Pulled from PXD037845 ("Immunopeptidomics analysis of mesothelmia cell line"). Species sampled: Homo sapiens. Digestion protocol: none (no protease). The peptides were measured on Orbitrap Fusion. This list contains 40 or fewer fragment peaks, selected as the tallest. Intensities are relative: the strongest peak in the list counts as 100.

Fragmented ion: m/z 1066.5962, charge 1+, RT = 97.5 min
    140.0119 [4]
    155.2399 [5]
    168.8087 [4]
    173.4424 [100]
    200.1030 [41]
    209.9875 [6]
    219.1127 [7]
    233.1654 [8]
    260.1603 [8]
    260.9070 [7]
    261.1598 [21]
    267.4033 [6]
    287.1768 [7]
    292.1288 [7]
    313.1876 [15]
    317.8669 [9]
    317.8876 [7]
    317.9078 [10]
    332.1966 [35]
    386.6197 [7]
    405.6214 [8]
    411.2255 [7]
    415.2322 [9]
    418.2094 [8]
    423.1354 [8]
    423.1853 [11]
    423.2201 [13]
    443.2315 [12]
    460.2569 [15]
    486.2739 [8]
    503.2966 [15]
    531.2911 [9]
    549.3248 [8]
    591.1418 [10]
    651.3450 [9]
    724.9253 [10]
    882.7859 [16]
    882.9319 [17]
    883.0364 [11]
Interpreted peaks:
mz,ion
260.1603,y2+
423.2201,y3+
200.1030,b2+
313.1876,b3+
460.2569,b4+
531.2911,b5+
443.2315,b4-NH3+
503.2966,a5+
332.1966,int(IFA)
Proposed sequence: AQIFAIYQL
Confidence: 0.99
Other contenders: none found
Mods: none | Chemical formula: C52H79N11O13 | Mass error: +2.9 ppm | Explained intensity: 32% | Bond coverage: 6 of 8 | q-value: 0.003 | Source protein: Lipopolysaccharide-responsive and beige-like anchor protein (LRBA, P50851) | Position in protein: 374-382 | Measured neutral mass: 1065.589 Da | Order not shown by the fragments: A1-Q2, Q8-L9